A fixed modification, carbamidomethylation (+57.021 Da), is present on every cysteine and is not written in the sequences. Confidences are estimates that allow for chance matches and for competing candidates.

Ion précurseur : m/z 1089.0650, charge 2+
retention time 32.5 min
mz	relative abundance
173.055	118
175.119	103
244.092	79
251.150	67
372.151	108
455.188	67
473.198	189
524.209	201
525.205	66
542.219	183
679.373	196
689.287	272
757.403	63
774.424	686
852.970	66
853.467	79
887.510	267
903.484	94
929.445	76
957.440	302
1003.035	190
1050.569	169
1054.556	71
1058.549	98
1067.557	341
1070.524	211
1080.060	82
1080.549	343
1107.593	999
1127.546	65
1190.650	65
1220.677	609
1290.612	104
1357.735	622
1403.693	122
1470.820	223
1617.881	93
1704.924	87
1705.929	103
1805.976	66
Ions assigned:
  175.119 y1
  774.424 y6
  887.510 y7
  1050.569 y8
  1107.593 y9
  1220.677 y10
  1357.735 y11
  679.373 y11^2
  1470.820 y12
  1617.881 y13
  1704.924 y14
  852.970 y14^2
  1805.976 y15
  903.484 y15^2
  1003.035 y17^2
  173.055 b1
  244.092 b2
  372.151 b3
  473.198 b4
  957.440 b8
  1070.524 b9
  1127.546 b10
  1290.612 b11
  1403.693 b12
  757.403 y6-NH3
  455.188 b4-H2O
  542.219 b5-H2O
  689.287 b6-H2O
  929.445 a8
  1080.060 precursor-H2O^2
  1080.549 precursor-NH3^2
  251.150 int LH
  853.467 y14^2 13C
  1705.929 y14 13C
Candidate sequences:
- [+43.0058]-EAQTSFLHLGYLPNQLFR - confident
Elemental formula: C100H149N27O28; Mass error: +4.1 ppm; Explained intensity: 89%; Protein match: ATP-dependent RNA helicase DDX1 (DDX1, Q92499); Position in protein: 721-738; Organism: Homo sapiens; Residues whose order the peaks leave open: P13-F17

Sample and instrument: This sample is of Homo sapiens origin. Experimental condition: run type: fraction series; strain: HEK293; material: cells; fraction: 09. Digested with trypsin. Note that fragmentation was by HCD.